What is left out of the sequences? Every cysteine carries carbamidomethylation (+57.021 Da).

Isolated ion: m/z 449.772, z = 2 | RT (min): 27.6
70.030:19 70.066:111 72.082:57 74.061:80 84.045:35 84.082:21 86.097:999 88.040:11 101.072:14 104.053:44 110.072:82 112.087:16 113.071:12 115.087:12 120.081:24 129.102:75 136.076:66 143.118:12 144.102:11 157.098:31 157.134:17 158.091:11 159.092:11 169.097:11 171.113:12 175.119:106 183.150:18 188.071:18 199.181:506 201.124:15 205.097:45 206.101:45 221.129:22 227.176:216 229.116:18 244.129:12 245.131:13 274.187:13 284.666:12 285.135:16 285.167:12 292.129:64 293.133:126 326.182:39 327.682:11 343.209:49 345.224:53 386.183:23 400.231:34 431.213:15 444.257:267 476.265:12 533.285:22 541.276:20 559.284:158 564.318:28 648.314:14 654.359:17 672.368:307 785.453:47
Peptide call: LLLDTPAR 99%
Calculated monoisotopic mass: 897.5284 Da
Explained intensity: 72%
Bonds covered: 6 of 7
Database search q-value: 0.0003
Protein match: Lipoprotein (MXAN_5737, Q1D0E9)
Position in protein: 39-46
Organism: Myxococcus xanthus
Assignments: immonium P 70.066; immonium T 74.061; immonium L/I 86.097; immonium D 88.040; immonium R-NH3 112.087; y1-NH3 158.091; int. PA 169.097; y1 175.119; a2 199.181; int. LD-CO 201.124; b2 227.176; int. LD 229.116; y3-NH3 326.182; y6-H2O(2+) 327.682; y3 343.209; y4 444.257; y5-H2O 541.276; y5 559.284; y6-H2O 654.359; y6 672.368; y7 785.453

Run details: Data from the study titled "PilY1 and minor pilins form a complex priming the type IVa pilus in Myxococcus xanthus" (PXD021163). Taxonomy: Myxococcus xanthus DK 1622. Sample conditions: strain: DK1622 derivative. The protease used was trypsin. Spectra from Q Exactive.